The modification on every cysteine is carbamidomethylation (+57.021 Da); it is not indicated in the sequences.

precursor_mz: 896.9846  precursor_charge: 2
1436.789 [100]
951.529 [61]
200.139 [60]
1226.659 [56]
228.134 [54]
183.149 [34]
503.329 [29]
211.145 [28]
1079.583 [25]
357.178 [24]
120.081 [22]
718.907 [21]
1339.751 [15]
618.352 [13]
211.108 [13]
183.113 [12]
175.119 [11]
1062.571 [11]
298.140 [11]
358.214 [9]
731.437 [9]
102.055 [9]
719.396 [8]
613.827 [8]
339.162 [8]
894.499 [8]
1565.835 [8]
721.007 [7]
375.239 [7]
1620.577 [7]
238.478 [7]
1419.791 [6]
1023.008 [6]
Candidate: NLEPIFQGYIDSLKR
Certainty: 99%
Modified residues: none | Precursor error: +1.5 ppm | Explained intensity: 91% | Backbone bonds with an ion: 11 of 14 | Protein's organism: Homo sapiens | Measured neutral mass: 1791.955 Da | Cleavage: one end was not made by the enzyme
Identified fragments: y1 175.12, y4 503.33, y5 618.35, y6 731.44, y7 894.50, y8 951.53, y9 1079.58, y10 1226.66, y10²⁺ 613.83, y11 1339.75, y12 1436.79, y12²⁺ 718.91, y13 1565.84, b2 228.13, b3 357.18, y9-NH3 1062.57, y12-NH3 1419.79, b2-NH3 211.11, b3-H2O 339.16, a2 200.14, int. PI-CO 183.15, int. PI 211.15, int. PIF 358.21, imm E 102.06, imm F 120.08

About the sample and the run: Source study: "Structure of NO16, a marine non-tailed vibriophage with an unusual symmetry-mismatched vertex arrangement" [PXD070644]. Species in the dataset: Vibrio anguillarum and Elsinorevirus NO16. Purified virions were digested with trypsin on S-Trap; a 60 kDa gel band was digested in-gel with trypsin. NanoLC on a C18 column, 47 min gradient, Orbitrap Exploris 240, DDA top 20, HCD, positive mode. Peptides were produced with trypsin as the protease. Instrument = Orbitrap Exploris 240; fragmentation = HCD.